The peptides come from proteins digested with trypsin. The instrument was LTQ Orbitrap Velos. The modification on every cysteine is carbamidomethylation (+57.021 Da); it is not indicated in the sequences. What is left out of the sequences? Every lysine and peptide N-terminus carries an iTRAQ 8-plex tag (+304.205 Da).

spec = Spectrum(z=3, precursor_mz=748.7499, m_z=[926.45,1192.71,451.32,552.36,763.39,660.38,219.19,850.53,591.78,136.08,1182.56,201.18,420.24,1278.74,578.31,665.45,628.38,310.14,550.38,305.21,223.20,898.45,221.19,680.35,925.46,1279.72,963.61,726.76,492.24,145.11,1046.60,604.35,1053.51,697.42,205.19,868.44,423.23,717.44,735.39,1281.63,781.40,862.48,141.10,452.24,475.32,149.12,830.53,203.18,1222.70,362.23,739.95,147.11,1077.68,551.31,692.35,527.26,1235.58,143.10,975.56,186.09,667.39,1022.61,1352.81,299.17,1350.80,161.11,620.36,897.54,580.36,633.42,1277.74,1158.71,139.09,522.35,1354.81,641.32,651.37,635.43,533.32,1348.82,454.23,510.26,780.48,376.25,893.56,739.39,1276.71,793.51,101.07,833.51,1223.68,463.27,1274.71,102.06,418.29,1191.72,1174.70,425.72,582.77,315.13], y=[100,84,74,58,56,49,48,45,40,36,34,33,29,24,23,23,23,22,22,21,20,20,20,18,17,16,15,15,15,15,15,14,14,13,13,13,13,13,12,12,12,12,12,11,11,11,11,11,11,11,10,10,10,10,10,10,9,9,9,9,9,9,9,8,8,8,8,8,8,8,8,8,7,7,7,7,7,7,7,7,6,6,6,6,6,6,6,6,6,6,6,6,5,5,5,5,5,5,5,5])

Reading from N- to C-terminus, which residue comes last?
K, that is, lysine.

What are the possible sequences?
M(ox)VETSGQQ(deam)VLGQITK [99%]

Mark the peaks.
451.32 = y1, 552.36 = y2, 665.45 = y3, 793.51 = y4, 850.53 = y5, 963.61 = y6, 1191.72 = y8, 452.24 = b1, 551.31 = b2, 680.35 = b3, 781.40 = b4, 868.44 = b5, 925.46 = b6, 1053.51 = b7, 1182.56 = b8, 1281.63 = b9, 1174.70 = y8-NH3, 763.39 = b4-H2O, 299.17 = int. LGQ, 101.07 = imm(Q), 102.06 = imm(E), 305.21 = tag ion